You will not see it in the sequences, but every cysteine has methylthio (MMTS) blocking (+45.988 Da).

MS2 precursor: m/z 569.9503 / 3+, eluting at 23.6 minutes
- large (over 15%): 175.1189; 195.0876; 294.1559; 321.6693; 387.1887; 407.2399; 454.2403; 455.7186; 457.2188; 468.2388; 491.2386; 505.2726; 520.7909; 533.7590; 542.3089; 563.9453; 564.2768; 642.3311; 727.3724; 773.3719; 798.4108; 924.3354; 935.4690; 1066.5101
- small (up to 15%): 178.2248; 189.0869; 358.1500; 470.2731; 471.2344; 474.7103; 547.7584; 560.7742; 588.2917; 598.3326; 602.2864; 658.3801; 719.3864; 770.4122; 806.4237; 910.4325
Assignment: RALEQEAHMHSTAAR
Conf.: 99%
Modified residues: none | Explained intensity: 62% | Bond coverage: 8 of 14 | Protein: Nuclear receptor co-repressor 1 (Ncor1, Q3UV08) | Position in protein: 622-636 | Measured neutral mass: 1706.829 Da | Residues the ladder does not order: R1-E4, S11-A14
Peak annotations: [(175.12, "y1"), (189.09, "internal-ST"), (321.67, "y6++"), (387.19, "y7++"), (455.72, "y8++"), (468.24, "b8++"), (470.27, "b4"), (491.24, "y9++"), (505.27, "y5"), (533.76, "b9++"), (563.95, "parent-H2O+++"), (564.28, "parent-NH3+++"), (598.33, "b5"), (602.29, "b10++"), (642.33, "y6"), (727.37, "b6"), (770.41, "a7"), (773.37, "y7"), (798.41, "b7"), (910.43, "y8"), (935.47, "b8"), (1066.51, "b9")]

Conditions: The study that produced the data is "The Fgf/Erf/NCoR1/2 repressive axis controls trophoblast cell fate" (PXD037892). Sample: Mus musculus. Sample details: strain: TSGFP trophoblast stem cell line; material: trophoblast stem cells; genotype: Tbl1x-3xFlag overexpression; treatment: PD0325901; dose: 3 µM; extract: anti-FLAG co-immunoprecipitation of nuclear extract, on-bead digest; method: Orbitrap Fusion Lumos. Protease for the digest: trypsin. The peptide ions were fragmented by HCD.